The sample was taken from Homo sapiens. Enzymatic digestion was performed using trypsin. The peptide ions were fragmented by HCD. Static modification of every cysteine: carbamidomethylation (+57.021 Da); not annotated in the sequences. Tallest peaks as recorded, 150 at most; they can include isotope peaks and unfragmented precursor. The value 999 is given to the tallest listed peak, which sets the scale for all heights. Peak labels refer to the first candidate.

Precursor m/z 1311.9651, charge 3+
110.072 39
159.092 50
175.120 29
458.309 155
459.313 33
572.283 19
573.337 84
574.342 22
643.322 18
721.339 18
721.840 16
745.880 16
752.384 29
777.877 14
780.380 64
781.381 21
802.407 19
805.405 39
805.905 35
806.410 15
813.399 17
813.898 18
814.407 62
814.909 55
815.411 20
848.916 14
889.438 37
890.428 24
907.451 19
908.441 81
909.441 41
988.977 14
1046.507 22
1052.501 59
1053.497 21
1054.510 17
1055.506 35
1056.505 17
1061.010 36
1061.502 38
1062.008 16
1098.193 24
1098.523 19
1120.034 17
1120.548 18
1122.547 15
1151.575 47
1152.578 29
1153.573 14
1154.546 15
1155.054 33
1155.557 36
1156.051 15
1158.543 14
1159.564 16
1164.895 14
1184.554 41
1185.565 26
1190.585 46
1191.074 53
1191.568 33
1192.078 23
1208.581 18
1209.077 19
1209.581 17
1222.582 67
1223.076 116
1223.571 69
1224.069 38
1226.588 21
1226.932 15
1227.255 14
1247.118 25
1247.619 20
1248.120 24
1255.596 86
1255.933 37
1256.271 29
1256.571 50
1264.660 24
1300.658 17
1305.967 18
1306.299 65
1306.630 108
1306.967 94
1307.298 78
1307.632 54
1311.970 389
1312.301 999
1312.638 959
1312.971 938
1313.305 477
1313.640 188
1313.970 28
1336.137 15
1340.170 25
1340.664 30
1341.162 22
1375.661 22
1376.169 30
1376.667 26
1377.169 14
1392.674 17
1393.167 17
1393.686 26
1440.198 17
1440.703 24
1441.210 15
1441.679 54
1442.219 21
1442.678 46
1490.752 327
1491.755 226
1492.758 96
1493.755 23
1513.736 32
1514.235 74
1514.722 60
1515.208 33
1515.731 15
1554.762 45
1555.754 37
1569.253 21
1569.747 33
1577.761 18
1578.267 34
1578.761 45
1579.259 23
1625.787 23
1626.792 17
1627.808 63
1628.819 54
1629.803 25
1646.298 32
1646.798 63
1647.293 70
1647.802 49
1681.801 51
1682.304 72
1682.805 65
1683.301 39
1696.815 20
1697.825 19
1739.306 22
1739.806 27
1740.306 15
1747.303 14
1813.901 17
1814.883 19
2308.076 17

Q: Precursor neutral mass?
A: Result 3932.873 Da; calc: (m/z − 1.00728) × 3.

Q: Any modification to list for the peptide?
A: No reportable modification.

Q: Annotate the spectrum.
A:
110.072 → imm. H
159.092 → imm. W
175.120 → y1
458.309 → y4
459.313 → y4 M+1
572.283 → b5
573.337 → y5
574.342 → y5 M+1
643.322 → b6
721.339 → b12++
721.840 → b12++ M+1
745.880 → y14++
752.384 → a7
777.877 → b13++
780.380 → b7
781.381 → b7 M+1
802.407 → y8
805.405 → y15-H2O++
805.905 → y15-H2O++ M+1
806.410 → y15-H2O++ M+2
813.399 → b14++
813.898 → b14++ M+1
814.407 → y15++
814.909 → y15++ M+1
815.411 → y15++ M+2
848.916 → b15++
889.438 → y9
890.428 → b8-H2O
907.451 → y16++
908.441 → b8
909.441 → b8 M+1
988.977 → y17++
1052.501 → y10
1053.497 → y10 M+1
1054.510 → y10 M+2
1055.506 → b9
1056.505 → b9 M+1
1061.010 → b18++
1061.502 → b18++ M+1
1062.008 → b18++ M+2
1151.575 → y11
1152.578 → y11 M+1
1153.573 → y11 M+2
1155.054 → y20++
1155.557 → y20++ M+1
1156.051 → y20++ M+2
1184.554 → b10
1185.565 → b10 M+1
1190.585 → y21++
1222.582 → b20++
1223.076 → b20++ M+1
1223.571 → b20++ M+2
1224.069 → b20++ M+3
1247.118 → y22++
1247.619 → y22++ M+1
1248.120 → y22++ M+2
1255.596 → b11
1264.660 → y12
1305.967 → p-H2O+++
1306.299 → p-NH3+++
1306.630 → p-NH3+++ M+1
1306.967 → p-NH3+++ M+2
1307.298 → p-NH3+++ M+3
1311.970 → p+++
1312.301 → p+++ M+1
1312.638 → p+++ M+2
1312.971 → p+++ M+3
1340.170 → y23++
1340.664 → y23++ M+1
1341.162 → y23++ M+2
1375.661 → y24++
1376.169 → y24++ M+1
1376.667 → y24++ M+2
1377.169 → y24++ M+3
1393.686 → y13
1440.198 → y25++
1440.703 → y25++ M+1
1441.210 → y25++ M+2
1441.679 → b12
1442.678 → b12 M+1
1490.752 → y14
1491.755 → y14 M+1
1492.758 → y14 M+2
1493.755 → y14 M+3
1513.736 → y26++
1514.235 → b25-H2O++
1554.762 → b13
1555.754 → b13 M+1
1569.253 → y27-NH3++
1569.747 → y27-NH3++ M+1
1577.761 → y27++
1578.267 → y27++ M+1
1578.761 → y27++ M+2
1579.259 → y27++ M+3
1625.787 → b14
1626.792 → b14 M+1
1627.808 → y15
1628.819 → y15 M+1
1646.298 → y28++
1646.798 → y28++ M+1
1647.293 → y28++ M+2
1647.802 → y28++ M+3
1681.801 → y29++
1682.304 → y29++ M+1
1682.805 → y29++ M+2
1683.301 → y29++ M+3
1696.815 → b15
1697.825 → b15 M+1
1813.901 → y16

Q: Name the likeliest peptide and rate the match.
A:
#1 VASWQAHQFEAWIAAFNYWHPEIVYSGGDDGLLR [almost certain]

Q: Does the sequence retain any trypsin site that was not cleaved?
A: No, none.

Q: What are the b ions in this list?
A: b5, b6, b7, b8, b9, b10, b11, b12, b13, b14, b15, b18 and b20.